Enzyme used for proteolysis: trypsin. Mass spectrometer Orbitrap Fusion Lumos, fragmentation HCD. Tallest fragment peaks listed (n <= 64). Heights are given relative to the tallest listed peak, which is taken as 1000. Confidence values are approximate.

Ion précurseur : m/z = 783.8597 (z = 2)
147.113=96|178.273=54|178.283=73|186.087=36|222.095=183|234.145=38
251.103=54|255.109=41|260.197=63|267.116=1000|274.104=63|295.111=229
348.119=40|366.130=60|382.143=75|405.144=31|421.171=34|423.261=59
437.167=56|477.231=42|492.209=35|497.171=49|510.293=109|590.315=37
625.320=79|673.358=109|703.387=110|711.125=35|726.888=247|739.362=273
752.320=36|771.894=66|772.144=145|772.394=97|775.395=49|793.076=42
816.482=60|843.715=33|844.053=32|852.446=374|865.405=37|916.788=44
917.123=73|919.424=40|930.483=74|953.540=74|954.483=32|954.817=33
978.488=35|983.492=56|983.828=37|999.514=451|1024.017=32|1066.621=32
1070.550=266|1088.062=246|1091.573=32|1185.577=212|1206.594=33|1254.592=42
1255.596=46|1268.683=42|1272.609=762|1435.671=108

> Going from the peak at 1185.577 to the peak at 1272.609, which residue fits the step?
The gap amounts to 87.032; the matching residue is serine (S) at residue mass 87.032.

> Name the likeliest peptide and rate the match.
#1 MYSDAFLNDSYLK [0.99]

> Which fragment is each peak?
147.113 y1; 251.103 int YS; 260.197 y2; 267.116 a2; 274.104 int SDA; 295.111 b2; 348.119 int YSD-H2O; 366.130 int YSD; 382.143 b3; 421.171 int SDAF; 423.261 y3; 437.167 int YSDA; 497.171 b4; 510.293 y4; 625.320 y5; 739.362 y6; 852.446 y7; 999.514 y8; 1070.550 y9; 1185.577 y10; 1254.592 y11-H2O; 1255.596 y11-NH3; 1272.609 y11; 1435.671 y12
Likely co-fragmented peptide: DPSSDLHLLLDQSK (2+, m/z 784.40): 234.145 y2; 477.231 y4; 590.315 y5; 752.320 b7; 816.482 y7; 865.405 b8; 953.540 y8; 978.488 b9; 1066.621 y9; 1091.573 b10; 1206.594 b11; 1268.683 y11